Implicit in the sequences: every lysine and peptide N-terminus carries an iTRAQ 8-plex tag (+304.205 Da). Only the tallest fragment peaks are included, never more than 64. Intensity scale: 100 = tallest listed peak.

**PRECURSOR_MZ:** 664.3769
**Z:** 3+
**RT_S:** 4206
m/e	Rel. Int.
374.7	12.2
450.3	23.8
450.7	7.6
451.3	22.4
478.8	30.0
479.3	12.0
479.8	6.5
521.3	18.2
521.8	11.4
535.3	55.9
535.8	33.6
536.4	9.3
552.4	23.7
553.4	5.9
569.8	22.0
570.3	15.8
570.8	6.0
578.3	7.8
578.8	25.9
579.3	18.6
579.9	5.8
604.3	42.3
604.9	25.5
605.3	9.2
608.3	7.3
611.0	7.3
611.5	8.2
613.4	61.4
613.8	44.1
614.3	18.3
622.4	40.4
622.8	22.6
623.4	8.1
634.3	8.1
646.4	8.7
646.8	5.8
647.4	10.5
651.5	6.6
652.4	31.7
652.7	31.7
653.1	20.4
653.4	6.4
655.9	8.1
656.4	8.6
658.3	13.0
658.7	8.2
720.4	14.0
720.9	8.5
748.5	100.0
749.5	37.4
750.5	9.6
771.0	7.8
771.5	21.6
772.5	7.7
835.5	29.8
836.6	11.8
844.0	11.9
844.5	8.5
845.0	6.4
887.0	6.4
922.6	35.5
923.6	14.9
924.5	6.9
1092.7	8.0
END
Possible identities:
* EVTHQGLSSPVTK 99%
Modifications: only the fixed ones
Formula: C73[13C]14H147N23[15N]2O27
Calculated mass: 1990.1309 Da
Precursor mass error: -11.0 ppm
Matched intensity: 53%
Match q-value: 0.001
Measured neutral mass: 1990.109 Da
Order not fixed by the main ion series: E1-T3
Ion assignments:
748.5 y4
613.4 b9-H2O²⁺
535.3 b7²⁺
622.4 b9²⁺
749.5 y4 M+1
922.6 y6
478.8 b6²⁺
835.5 y5
578.8 b8²⁺
450.3 b5²⁺
552.4 y2
451.3 y1
569.8 b8-H2O²⁺
771.5 b4
923.6 y6 M+1
720.4 b11²⁺
836.6 y5 M+1
658.7 prec-H2O³⁺
634.3 b3
1092.7 y8
772.5 b4 M+1
611.0 y9²⁺
651.5 y3
553.4 y2 M+1

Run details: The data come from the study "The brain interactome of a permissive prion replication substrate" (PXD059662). The biological material was derived from Mus musculus. Sample conditions: material: brain; treatment: in vivo formaldehyde crosslinking (transcardiac perfusion); extract: anti-PrP immunoprecipitation eluate (HuM-D18 Fab), tryptic peptides. Digestion: trypsin. Instrument: Orbitrap Fusion; fragmentation: CID. MS2 resolution: low (0.5 m/z tolerance).